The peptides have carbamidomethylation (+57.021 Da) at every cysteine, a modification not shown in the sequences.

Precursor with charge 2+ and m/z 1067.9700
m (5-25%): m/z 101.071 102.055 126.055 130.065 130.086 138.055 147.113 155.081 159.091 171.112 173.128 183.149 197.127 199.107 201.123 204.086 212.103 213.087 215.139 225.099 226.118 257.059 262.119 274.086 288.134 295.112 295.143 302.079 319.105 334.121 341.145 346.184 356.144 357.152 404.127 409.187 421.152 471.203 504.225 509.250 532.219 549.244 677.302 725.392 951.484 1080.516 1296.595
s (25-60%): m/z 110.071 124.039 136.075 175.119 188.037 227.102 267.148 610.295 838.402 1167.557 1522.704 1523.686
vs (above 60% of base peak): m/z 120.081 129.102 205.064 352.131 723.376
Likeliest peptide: GM[Oxidation]FFNPEESELDLTYGNR (99%)
Modifications: oxidation on M2
Precursor error: -2.8 ppm
Intensity explained: 61%
Source protein: Glucose-6-phosphate 1-dehydrogenase (G6PD, P11413)
Position in protein: 410-427
Protein's organism: Homo sapiens
Assigned peaks: 175.119 is y1; 346.184 is y3; 509.250 is y4; 610.295 is y5; 723.376 is y6; 838.402 is y7; 951.484 is y8; 1080.516 is y9; 1167.557 is y10; 1296.595 is y11; 1522.704 is y13; 205.064 is b2; 352.131 is b3; 288.134 is b3-CH4SO; 334.121 is b3-H2O; 549.244 is b5-CH4SO; 197.127 is internal LT-H2O; 199.107 is internal PE-CO; 212.103 is internal NP; 215.139 is internal LT; 227.102 is internal PE; 262.119 is internal FN; 267.148 is internal FF-CO; 295.112 is internal M[Oxidation]F; 295.143 is internal FF; 341.145 is internal NPE; 356.144 is internal PEE; 409.187 is internal FFN; 102.055 is imm E; 120.081 is imm F; 136.075 is imm Y

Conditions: Material from Homo sapiens was analysed. Sample details: material: primary fibroblasts; treatment: untreated control; extract: cytoplasmic fraction; method: LC-MS/MS data-dependent, Q Exactive, label-free. Frag. method: HCD.